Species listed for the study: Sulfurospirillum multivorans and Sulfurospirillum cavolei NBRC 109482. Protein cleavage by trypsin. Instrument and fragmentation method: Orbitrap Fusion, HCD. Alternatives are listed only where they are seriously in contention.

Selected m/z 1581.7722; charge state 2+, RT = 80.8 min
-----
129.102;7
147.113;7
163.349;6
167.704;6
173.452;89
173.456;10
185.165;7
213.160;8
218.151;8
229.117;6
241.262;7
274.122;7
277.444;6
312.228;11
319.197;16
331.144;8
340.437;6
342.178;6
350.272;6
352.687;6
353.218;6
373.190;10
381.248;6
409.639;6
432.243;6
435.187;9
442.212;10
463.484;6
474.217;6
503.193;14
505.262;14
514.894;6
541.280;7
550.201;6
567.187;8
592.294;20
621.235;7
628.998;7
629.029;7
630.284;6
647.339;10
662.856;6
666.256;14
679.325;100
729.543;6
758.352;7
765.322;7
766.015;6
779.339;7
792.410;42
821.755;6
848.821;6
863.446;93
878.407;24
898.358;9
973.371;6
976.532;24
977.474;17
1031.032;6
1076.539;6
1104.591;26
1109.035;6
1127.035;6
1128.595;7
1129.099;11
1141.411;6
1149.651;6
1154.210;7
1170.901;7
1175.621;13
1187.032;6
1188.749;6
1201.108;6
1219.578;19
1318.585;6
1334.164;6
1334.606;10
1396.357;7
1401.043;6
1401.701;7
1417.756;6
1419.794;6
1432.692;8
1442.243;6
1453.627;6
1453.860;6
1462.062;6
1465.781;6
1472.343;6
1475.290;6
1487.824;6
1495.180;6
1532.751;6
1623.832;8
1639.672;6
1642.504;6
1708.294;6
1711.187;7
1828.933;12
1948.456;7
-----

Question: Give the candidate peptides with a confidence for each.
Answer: VLVYGDC[+57.0215]AVNQDPNAEELAQIAISSADTAK
Conf.: very strong
Lower-ranked matches: none in contention

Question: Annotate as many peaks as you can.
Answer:
129.102 → y1-H2O
147.113 → y1
185.165 → a2
213.160 → b2
218.151 → y2
312.228 → b3
319.197 → y3
331.144 → C[+57.0215]AV internal
342.178 → VNQ internal
435.187 → VYGD internal
505.262 → y5
592.294 → y6
647.339 → b6
679.325 → y7
792.410 → y8
863.446 → y9
878.407 → b8
976.532 → y10
977.474 → b9
1104.591 → y11
1175.621 → y12
1219.578 → b11
1334.606 → b12
1417.756 → y14
1828.933 → y18

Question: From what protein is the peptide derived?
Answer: Phosphate acetyltransferase (pta, A0AA86DY27, Sulfurospirillum multivorans), residues 533 to 562.

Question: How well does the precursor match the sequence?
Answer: Expected m/z 1581.7666; deviation +3.5 ppm.

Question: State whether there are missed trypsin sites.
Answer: Missed sites: 0.

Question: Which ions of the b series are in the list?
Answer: b2, b3, b6, b8, b9, b11 and b12.